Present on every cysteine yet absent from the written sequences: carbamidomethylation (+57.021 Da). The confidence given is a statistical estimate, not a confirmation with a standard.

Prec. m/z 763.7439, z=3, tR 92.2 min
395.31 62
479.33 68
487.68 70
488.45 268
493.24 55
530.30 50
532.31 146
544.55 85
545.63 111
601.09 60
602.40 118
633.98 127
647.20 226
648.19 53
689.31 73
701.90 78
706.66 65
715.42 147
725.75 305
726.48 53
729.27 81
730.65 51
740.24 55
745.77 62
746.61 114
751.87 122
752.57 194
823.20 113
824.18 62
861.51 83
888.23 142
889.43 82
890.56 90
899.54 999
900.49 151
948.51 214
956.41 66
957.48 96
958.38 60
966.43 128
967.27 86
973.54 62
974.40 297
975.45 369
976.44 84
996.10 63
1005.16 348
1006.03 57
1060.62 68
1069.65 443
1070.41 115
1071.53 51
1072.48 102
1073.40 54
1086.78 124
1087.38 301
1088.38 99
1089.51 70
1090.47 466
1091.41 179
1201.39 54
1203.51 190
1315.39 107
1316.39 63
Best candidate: NGWK(+6)PVGDLLIDSLQDHIEK(+6)
How sure: 0.90
Runners-up: n/a
Modified residues: a heavy SILAC label on K4 and a heavy SILAC label on K20
Formula: C90[13C]12H161N27O32
Monoisotopic mass: 2288.2204 Da
Precursor mass error: -4.6 ppm
Intensity explained: 50%
Bond coverage: 12 of 19
Protein's organism: Mus musculus
Residues the ladder does not order: G2-W3, P5-D8, L14-Q15, I18-K20
Annotation: 899.54 y16++; 1090.47 y9; 975.45 y8; 725.75 y19+++; 488.45 y8++; 647.20 y5; 1203.51 y10; 1091.41 y9 M+1; 715.42 y12++; 532.31 y4; 888.23 y7; 966.43 y17++; 602.40 y10++; 545.63 y9++; 1072.48 y9-H2O; 957.48 y8-H2O or y17-H2O++; 890.56 y16-H2O++; 976.44 y8 M+1; 889.43 y7 M+1; 956.41 b9-NH3; 395.31 y3; 973.54 b9; 648.19 y5 M+1

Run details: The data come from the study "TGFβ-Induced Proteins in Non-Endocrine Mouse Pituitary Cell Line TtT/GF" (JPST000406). Source species: Mus musculus. Sample details: strain: TtT/GF; material: cultured cells; silac mix: vehicle (light) and SB431542 TGFβ receptor I inhibitor (heavy); fraction: fraction 2. Enzyme: trypsin. Mass spectrometer used: LTQ Orbitrap. Fragment m/z values are accurate only to about 0.5.